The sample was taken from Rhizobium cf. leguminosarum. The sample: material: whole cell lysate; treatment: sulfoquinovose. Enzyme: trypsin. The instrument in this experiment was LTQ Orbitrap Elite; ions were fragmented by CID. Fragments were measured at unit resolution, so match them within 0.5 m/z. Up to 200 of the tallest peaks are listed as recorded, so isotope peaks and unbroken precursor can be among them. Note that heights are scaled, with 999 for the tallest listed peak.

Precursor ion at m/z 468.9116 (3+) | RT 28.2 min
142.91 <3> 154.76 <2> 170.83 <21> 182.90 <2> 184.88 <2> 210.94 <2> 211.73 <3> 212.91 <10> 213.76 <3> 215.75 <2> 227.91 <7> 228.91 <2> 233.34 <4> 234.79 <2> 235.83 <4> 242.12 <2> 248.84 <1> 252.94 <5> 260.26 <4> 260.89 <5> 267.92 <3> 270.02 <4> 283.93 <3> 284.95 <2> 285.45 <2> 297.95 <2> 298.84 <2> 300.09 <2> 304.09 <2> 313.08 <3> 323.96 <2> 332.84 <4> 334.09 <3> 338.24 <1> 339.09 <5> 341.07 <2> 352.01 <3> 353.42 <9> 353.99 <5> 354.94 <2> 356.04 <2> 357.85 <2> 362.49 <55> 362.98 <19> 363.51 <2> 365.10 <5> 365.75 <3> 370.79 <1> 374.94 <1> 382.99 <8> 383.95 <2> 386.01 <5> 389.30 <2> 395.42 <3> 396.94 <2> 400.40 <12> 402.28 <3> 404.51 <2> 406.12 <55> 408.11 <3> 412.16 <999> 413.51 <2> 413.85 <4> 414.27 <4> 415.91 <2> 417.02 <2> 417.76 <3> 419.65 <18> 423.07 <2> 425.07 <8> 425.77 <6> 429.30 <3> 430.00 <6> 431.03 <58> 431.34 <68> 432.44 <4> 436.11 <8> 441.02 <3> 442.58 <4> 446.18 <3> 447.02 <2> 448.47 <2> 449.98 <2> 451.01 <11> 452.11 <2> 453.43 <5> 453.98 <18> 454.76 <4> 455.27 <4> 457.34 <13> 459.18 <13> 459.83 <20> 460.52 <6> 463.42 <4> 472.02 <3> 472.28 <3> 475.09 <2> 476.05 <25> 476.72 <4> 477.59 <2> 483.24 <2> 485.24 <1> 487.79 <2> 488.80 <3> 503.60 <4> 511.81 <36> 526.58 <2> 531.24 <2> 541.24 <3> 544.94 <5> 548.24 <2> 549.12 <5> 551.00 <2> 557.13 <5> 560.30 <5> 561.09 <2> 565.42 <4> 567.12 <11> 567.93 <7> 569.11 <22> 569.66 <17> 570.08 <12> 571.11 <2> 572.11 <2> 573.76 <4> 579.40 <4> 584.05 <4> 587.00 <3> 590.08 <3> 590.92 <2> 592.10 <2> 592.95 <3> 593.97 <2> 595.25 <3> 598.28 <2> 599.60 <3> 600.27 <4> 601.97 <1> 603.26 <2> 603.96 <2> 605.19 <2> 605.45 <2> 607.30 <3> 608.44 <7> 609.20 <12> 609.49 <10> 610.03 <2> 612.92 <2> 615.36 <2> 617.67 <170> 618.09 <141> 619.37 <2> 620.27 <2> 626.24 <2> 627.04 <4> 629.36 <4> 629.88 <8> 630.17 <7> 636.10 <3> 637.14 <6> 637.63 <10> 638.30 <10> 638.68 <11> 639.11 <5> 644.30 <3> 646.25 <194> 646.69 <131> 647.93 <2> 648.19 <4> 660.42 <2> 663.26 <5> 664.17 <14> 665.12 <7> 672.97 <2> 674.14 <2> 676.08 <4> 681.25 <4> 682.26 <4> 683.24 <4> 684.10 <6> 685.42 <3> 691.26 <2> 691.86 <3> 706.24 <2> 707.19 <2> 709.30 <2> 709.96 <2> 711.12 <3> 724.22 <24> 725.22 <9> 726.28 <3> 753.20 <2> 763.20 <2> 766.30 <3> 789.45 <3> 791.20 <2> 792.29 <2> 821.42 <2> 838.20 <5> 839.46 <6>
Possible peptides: {"LGPDALNPGSQAHK": "near certain"}
Formula: C60H97N19O20; Theoretical neutral mass: 1403.7157 Da; Precursor error: -2.0 ppm; Share of listed intensity explained: 58%; Cleavages seen: 6 of 13; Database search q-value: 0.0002; Residues the ladder does not order: L6-N7, P8-K14
Marked peaks: b2+ 170.83, y7++ 362.49, y12+++ 412.16, y13+++ 431.34, y9++ 476.05, y10++ 511.81, y11++ 569.11, y12++ 617.67, y13++ 646.25, y7+ 724.22, y7+ isotope 725.22